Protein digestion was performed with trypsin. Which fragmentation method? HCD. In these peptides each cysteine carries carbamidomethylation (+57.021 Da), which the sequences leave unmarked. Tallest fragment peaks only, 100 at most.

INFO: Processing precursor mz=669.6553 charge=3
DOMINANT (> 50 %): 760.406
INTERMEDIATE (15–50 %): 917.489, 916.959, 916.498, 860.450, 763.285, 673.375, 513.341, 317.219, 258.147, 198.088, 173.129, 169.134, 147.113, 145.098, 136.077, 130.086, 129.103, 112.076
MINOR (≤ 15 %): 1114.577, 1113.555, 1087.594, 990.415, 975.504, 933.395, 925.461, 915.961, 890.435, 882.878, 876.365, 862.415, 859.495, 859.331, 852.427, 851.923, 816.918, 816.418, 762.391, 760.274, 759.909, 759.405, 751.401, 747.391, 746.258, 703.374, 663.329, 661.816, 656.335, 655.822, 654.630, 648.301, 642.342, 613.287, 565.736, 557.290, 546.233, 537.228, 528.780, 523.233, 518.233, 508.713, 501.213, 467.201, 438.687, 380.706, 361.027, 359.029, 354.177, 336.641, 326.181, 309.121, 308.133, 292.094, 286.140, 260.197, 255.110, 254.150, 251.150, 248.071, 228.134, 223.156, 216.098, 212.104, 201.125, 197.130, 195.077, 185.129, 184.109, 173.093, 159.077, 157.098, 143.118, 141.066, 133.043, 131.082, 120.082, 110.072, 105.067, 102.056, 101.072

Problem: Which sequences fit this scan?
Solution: NPNGYCGLGGTGVSCPVGIK (confident, 99%)

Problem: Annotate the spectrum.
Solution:
mz,ion
129.103,y1-H2O
130.086,y1-NH3
131.082,int GT-CO
133.043,imm. C(cam)
136.077,imm. Y
141.066,int GT-H2O
147.113,y1
157.098,int GV
159.077,int GT
169.134,int PV-CO
184.109,a2
195.077,b2-NH3
197.130,int PV
198.088,int GGT-H2O
212.104,b2
216.098,int GGT
228.134,int GLG
248.071,int SC
254.150,int PVG
258.147,int TGV
260.197,y2
308.133,b3-H2O
309.121,b3-NH3
317.219,y3
380.706,y7 2+
513.341,y5
528.780,y11-H2O 2+
546.233,b5
557.290,y12-H2O 2+
642.342,y14-H2O 2+
673.375,y6
746.258,b7-NH3
760.406,y7
763.285,b7
876.365,b8
916.498,y9
933.395,b9
990.415,b10

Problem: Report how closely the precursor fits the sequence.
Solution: Computed m/z 669.6523, giving +4.5 ppm error.